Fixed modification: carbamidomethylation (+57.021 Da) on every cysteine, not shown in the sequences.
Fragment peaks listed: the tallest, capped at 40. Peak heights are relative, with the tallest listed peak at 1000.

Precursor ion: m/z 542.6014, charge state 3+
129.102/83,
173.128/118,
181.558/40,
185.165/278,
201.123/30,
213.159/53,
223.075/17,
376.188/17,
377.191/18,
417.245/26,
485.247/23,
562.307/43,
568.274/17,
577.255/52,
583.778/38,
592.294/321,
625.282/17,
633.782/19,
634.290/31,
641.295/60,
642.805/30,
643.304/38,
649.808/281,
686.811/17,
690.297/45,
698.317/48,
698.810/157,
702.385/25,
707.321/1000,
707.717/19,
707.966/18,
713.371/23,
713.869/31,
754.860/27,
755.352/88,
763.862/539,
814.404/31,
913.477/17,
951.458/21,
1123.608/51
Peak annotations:
ion	m/z
y3	417.245
y5	702.385
y9(2+)	592.294
y10(2+)	649.808
y11(2+)	707.321
y12(2+)	763.862
b2	213.159
y6-NH3	814.404
y7-NH3	951.458
y9-NH3(2+)	583.778
y10-NH3(2+)	641.295
y11-H2O(2+)	698.317
y11-NH3(2+)	698.810
y12-H2O(2+)	754.860
y12-NH3(2+)	755.352
a2	185.165
Putative IDs:
* VLDDTNHERERLE (confidence 0.99)
Formula: C66H108N22O26
Calculated mass: 1624.7805 Da
Precursor error: +1.1 ppm
Intensity explained: 79%
Protein match: 2',3'-cyclic-nucleotide 3'-phosphodiesterase (CNP, P09543)
Neutral mass: 1624.782 Da

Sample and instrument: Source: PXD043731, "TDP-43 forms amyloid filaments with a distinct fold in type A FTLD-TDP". The analysed material came from Homo sapiens. Digestion of the proteins employed chymotrypsin. Instrument: Orbitrap Eclipse (fragmentation by HCD).